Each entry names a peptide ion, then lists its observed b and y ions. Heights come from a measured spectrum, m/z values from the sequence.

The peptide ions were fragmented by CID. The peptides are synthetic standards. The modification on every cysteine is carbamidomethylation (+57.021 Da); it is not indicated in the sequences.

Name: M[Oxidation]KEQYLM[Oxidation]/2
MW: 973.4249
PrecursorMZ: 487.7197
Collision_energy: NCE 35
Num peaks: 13
166.053 49 y_1
276.138 11 b_2
279.137 30 y_2
348.655 2 b_5^2+
405.180 18 b_3
414.202 2 y_6^2+
442.201 37 y_3
533.239 18 b_4
570.259 7 y_4
696.302 29 b_5
699.302 10 y_5
809.386 100 b_6
827.397 3 y_6

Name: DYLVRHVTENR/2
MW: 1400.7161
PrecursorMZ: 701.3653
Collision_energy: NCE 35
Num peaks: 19
279.098 4 b_2
289.162 16 y_2
392.182 4 b_3
456.244 1 y_7^2+
491.250 1 b_4
505.778 2 y_8^2+
519.252 4 y_4
557.288 1 b_9^2+
562.320 3 y_9^2+
614.309 3 b_10^2+
618.321 5 y_5
643.852 100 y_10^2+
647.351 8 b_5
755.379 18 y_6
784.410 2 b_6
883.478 5 b_7
984.526 2 b_8
1113.569 20 b_9
1227.612 5 b_10

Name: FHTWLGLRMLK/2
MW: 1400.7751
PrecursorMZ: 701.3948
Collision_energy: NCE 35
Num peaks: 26
260.197 6 y_2
285.135 77 b_2
343.176 2 b_5^2+
371.687 2 b_6^2+
386.182 19 b_3
391.237 10 y_3
428.229 1 b_7^2+
506.280 7 b_8^2+
547.338 15 y_4
559.331 17 y_9^2+
571.800 19 b_9^2+
572.262 15 b_4
627.861 26 y_10^2+
628.342 100 b_10^2+
660.423 17 y_5
685.346 38 b_5
717.444 58 y_6
742.367 4 b_6
830.528 33 y_7
855.451 7 b_7
1011.552 12 b_8
1016.607 78 y_8
1117.655 96 y_9
1142.593 11 b_9
1254.714 3 y_10
1255.677 19 b_10

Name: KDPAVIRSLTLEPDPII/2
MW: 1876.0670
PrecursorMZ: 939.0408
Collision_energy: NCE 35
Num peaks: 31
342.239 29 y_3
457.266 4 y_4
511.287 3 b_5
541.322 2 b_10^2+
554.318 52 y_5
597.864 2 b_11^2+
624.372 16 b_6
662.385 13 b_12^2+
683.361 25 y_6
683.901 8 y_12^2+
733.435 1 y_13^2+
768.425 86 b_14^2+
780.473 9 b_7
796.445 8 y_7
817.480 76 y_15^2+
867.505 3 b_8
873.493 100 b_16^2+
874.993 24 y_16^2+
897.493 17 y_8
980.589 18 b_9
1081.636 27 b_10
1097.609 3 y_10
1194.720 61 b_11
1253.710 20 y_11
1323.763 79 b_12
1366.794 7 y_12
1465.862 6 y_13
1535.843 54 b_14
1536.900 47 y_14
1633.952 33 y_15
1748.979 1 y_16

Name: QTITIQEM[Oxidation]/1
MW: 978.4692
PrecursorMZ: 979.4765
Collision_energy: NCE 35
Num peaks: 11
295.096 8 y_2
343.198 8 b_3
423.154 100 y_3
444.245 6 b_4
536.238 38 y_4
557.329 20 b_5
637.286 62 y_5
685.388 27 b_6
750.370 35 y_6
814.430 49 b_7
851.418 64 y_7

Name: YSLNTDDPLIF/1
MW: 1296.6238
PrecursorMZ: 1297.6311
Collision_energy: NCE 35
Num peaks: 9
489.307 6 y_4
694.304 4 b_6
809.331 20 b_7
820.409 3 y_7
934.452 6 y_8
1019.468 22 b_9
1047.536 1 y_9
1132.552 100 b_10
1134.568 2 y_10

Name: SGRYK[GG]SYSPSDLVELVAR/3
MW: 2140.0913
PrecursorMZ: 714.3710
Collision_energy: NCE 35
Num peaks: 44
246.156 8 y_2
294.179 2 y_5^2+
301.162 6 b_3
343.713 2 y_6^2+
345.224 15 y_3
353.685 5 b_5^2+
397.201 5 b_6^2+
400.255 2 y_7^2+
458.309 31 y_4
464.225 13 b_4
478.733 17 b_7^2+
501.285 2 y_9^2+
522.249 54 b_8^2+
549.811 90 y_10^2+
570.775 13 b_9^2+
587.351 100 y_5
593.327 37 y_11^2+
614.291 22 b_10^2+
671.805 36 b_11^2+
674.859 8 y_12^2+
686.420 95 y_6
706.363 22 b_5
718.375 1 y_13^2+
728.347 33 b_12^2+
777.881 94 b_13^2+
793.395 17 b_6
799.504 28 y_7
839.444 2 y_14^2+
842.402 31 b_14^2+
898.944 15 b_15^2+
914.531 27 y_8
920.976 3 y_15^2+
948.479 16 b_16^2+
956.458 35 b_7
983.997 8 b_17^2+
999.026 7 y_16^2+
1001.563 17 y_9
1027.537 3 y_17^2+
1043.490 62 b_8
1098.615 55 y_10
1140.543 1 b_9
1185.647 12 y_11
1227.575 1 b_10
1342.602 2 b_11

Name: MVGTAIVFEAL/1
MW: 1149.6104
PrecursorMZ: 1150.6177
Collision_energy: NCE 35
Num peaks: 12
460.222 2 b_5
479.250 2 y_4
573.307 9 b_6
578.318 5 y_5
672.375 22 b_7
691.403 8 y_6
762.440 5 y_7
819.443 19 b_8
863.487 2 y_8
920.509 31 y_9
948.486 44 b_9
1019.523 100 b_10

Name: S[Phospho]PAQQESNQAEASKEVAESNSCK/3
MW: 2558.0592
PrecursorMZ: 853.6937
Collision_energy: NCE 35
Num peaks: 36
265.058 2 b_2
336.096 3 b_3
394.175 2 y_3
398.169 7 y_7^2+
447.703 2 y_8^2+
464.154 5 b_4
508.218 2 y_4
512.224 2 y_9^2+
576.272 3 y_10^2+
592.213 6 b_5
595.250 7 y_5
619.788 6 y_11^2+
655.306 8 y_12^2+
719.828 4 y_13^2+
721.255 2 b_6
724.293 9 y_6
755.346 12 y_14^2+
768.820 3 b_14^2+
795.330 19 y_7
819.375 3 y_15^2+
833.341 9 b_15^2+
876.397 8 y_16^2+
894.399 6 y_8
918.394 1 b_17^2+
919.913 19 y_17^2+
984.434 29 y_18^2+
1023.441 7 y_9
1048.464 39 y_19^2+
1050.389 1 b_9
1083.453 1 b_20^2+
1112.493 100 y_20^2+
1148.011 3 y_21^2+
1151.536 1 y_10
1206.984 1 b_22^2+
1238.568 1 y_11
1309.605 2 y_12

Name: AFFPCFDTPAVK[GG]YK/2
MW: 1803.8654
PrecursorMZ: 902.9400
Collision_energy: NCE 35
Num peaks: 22
310.176 1 y_2
366.181 1 b_3
552.314 7 y_3
623.265 1 b_5
651.382 2 y_4
671.827 2 y_10^2+
720.353 100 y_11^2+
770.333 3 b_6
793.887 36 y_12^2+
819.472 11 y_6
829.887 2 b_13^2+
867.421 2 y_13^2+
885.360 10 b_7
920.520 7 y_7
986.408 3 b_8
1035.547 6 y_8
1154.498 1 b_10
1182.615 5 y_9
1253.566 4 b_11
1342.646 1 y_10
1439.699 9 y_11
1495.704 3 b_12